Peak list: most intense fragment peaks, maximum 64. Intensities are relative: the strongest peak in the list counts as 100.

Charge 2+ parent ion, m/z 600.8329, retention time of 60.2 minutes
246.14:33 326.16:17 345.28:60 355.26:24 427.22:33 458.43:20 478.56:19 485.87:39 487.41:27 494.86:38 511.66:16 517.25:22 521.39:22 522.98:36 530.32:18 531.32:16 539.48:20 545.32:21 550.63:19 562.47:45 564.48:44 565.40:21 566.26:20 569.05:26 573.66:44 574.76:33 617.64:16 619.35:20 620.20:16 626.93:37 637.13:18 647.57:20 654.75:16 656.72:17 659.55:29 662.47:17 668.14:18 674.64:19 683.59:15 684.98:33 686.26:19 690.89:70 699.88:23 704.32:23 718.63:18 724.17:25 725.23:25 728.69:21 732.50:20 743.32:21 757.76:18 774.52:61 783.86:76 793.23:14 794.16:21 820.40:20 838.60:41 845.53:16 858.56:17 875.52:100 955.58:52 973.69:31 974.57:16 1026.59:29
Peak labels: y2 246.14, b3 326.16, y3 345.28, b4 427.22, y4 458.43, y9^2 494.86, y10^2 530.32, y5 545.32, y6 659.55, b7 743.32, y7 774.52, y8 875.52, b9 955.58, b10 1026.59
Best candidate: [+27.9949]-IALTDNSLVAR (highly likely)
Theoretical neutral mass: 1199.6510 Da; Matched intensity: 30%; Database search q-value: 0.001; Neutral mass: 1199.651 Da; Stretches of unproven order: none

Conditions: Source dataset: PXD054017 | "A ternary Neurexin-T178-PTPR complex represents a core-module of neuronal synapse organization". Organisms in this study: Mus musculus and Rattus norvegicus. Experimental condition: material: brain membrane fraction; treatment: affinity purification with anti-GRM4; method: Orbitrap Elite, CID top10. Protein digestion was performed with trypsin. Precursors were fragmented using CID. Fragment tolerance: 0.5 m/z.